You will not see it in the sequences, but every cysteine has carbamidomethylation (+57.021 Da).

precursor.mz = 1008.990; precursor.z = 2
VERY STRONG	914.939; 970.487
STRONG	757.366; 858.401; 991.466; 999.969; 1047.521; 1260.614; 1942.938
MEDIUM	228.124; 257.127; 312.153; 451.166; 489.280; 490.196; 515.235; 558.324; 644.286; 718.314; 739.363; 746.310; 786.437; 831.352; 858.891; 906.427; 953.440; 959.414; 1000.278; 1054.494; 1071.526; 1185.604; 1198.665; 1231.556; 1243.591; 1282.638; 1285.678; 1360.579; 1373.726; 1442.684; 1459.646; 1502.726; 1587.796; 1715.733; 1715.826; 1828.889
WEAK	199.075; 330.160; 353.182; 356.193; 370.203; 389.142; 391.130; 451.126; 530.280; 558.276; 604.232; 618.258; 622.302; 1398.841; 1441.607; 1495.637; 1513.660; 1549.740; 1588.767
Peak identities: y5+ = 558.324; y7+ = 786.437; y9+ = 1047.521; y11+ = 1260.614; y12+ = 1373.726; y13+ = 1502.726; b3+ = 330.160; b5+ = 515.235; b6+ = 644.286; b7+ = 757.366; b9+ = 970.487; b10+ = 1071.526; b11+ = 1231.556; b12+ = 1360.579; b13+ = 1459.646; b16+ = 1828.889; y11-NH3+ = 1243.591; b2-H2O+ = 199.075; b3-H2O+ = 312.153; b7-H2O+ = 739.363; b9-NH3+ = 953.440; b10-NH3+ = 1054.494; precursor-H2O++ = 999.969; internal VQQ = 356.193; internal VTCE = 490.196
Best candidate: DTLGQEINVTCEVQQLLG (fairly high, 90%)
Chemical formula: C84H141N23O32S; Matched intensity: 54%; Backbone bonds with an ion: 10 of 17; Protein: ATP synthase subunit beta, chloroplastic (atpB, P19366); Species: Arabidopsis thaliana; Stretches of unproven order: D1-L3, G4-Q5, N8-V9, Q14-L16, L17-G18

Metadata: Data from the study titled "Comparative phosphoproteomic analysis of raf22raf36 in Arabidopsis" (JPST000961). Sample organism: Arabidopsis thaliana. Digestion: trypsin. Data acquired on TripleTOF 5600.